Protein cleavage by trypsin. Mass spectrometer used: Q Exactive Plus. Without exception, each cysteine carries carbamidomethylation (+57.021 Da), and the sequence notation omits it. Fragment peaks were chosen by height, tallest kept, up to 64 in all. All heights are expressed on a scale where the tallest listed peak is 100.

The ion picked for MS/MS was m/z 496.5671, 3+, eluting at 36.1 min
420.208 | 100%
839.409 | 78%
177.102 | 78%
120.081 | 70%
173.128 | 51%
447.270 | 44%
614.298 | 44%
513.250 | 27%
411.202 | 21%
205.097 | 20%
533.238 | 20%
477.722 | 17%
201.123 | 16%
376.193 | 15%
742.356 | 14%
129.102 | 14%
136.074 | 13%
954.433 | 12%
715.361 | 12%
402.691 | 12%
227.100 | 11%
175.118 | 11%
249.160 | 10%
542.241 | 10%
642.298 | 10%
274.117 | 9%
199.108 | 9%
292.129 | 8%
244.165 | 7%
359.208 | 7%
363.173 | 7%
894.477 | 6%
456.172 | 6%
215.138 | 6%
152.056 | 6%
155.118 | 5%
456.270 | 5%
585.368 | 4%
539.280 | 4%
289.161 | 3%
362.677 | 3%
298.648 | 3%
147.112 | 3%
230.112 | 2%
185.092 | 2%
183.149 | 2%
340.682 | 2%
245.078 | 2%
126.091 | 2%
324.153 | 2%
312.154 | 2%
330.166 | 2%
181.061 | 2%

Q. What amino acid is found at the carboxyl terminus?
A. R = arginine.

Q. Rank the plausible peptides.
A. GFSLEDPQTHSNR
P(correct): 0.99
Other contenders: none close

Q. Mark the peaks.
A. 420.208 = y7^2, 839.409 = y7, 177.102 = a2, 120.081 = imm(F), 173.128 = SL-28 internal, 614.298 = y5, 513.250 = y4, 411.202 = y7-18^2, 205.097 = b2, 533.238 = y9-18^2, 477.722 = y8^2, 201.123 = SL internal, 376.193 = y3, 742.356 = y6, 954.433 = y8, 175.118 = y1, 542.241 = y9^2, 642.298 = y11^2, 274.117 = b3-18, 292.129 = b3, 289.161 = y2, 362.677 = y6-18^2, 298.648 = y5-18^2, 230.112 = QT internal, 245.078 = ED internal, 312.154 = SLE-18 internal, 330.166 = SLE internal

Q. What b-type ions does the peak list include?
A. b2 and b3.